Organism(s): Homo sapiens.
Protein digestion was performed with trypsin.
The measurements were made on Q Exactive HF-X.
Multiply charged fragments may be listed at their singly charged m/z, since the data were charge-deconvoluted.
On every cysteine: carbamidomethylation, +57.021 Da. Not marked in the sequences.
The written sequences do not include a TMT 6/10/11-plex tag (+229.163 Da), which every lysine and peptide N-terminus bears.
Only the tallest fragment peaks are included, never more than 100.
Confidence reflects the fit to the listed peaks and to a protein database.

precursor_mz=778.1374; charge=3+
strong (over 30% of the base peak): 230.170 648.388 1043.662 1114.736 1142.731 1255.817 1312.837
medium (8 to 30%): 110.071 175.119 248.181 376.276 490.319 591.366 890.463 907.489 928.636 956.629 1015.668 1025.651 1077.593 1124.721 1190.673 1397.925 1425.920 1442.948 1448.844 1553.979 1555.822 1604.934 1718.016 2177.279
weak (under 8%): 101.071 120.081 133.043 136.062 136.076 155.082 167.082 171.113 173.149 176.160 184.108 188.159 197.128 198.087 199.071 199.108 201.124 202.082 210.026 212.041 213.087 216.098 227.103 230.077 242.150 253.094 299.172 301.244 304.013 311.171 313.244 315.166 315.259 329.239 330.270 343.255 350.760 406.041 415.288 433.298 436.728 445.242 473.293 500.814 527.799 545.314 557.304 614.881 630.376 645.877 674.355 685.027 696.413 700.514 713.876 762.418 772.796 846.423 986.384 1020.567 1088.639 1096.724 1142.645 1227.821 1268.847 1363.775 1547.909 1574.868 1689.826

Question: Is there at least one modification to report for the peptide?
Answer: None to report.

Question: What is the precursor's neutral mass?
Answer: 2331.390 Da, where the mass equals 3 times (m/z − 1.00728).

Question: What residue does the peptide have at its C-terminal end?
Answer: Lysine, K.

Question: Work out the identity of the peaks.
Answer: y1 +K 376.276 | y2 +N 490.319 | y3 +T 591.366 | y4 +G 648.388 | y6 +QM 907.489 | y7 +L 1020.567 | y8 +G 1077.593 | y9 +I 1190.673 | b1 +L 343.255 | b2 +K 700.514 | b2 2+ 350.760 | b5 +AGQ 956.629 | b6 +S 1043.662 | b7 +V 1142.731 | b8 +I 1255.817 | b9 +G 1312.837 | b10 +L 1425.920 | b11 +Q 1553.979 | y2-NH3 473.293 | y4-H2O 630.376 | y6-NH3 890.463 | y6-H2O 2+ 445.242 | b6-H2O 1025.651 | b7-H2O 1124.721 | a1 315.259 | a5 928.636 | a6 1015.668 | a7 1114.736 | a8 1227.821 | a10 1397.925 | int. IG 171.113 | int. QS-H2O 198.087 | int. QS 216.098 | int. LQ 242.150 | int. GLQ 299.172 | int. QSV 315.166 | Q immonium 101.071 | intact tag 230.170

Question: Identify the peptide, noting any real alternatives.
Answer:
#1 LKAGQSVIGLQMGTNK	high

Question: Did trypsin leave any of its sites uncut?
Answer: 1 skipped, after K2.

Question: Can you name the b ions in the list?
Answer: b1, b2, b5, b6, b7, b8, b9, b10 and b11.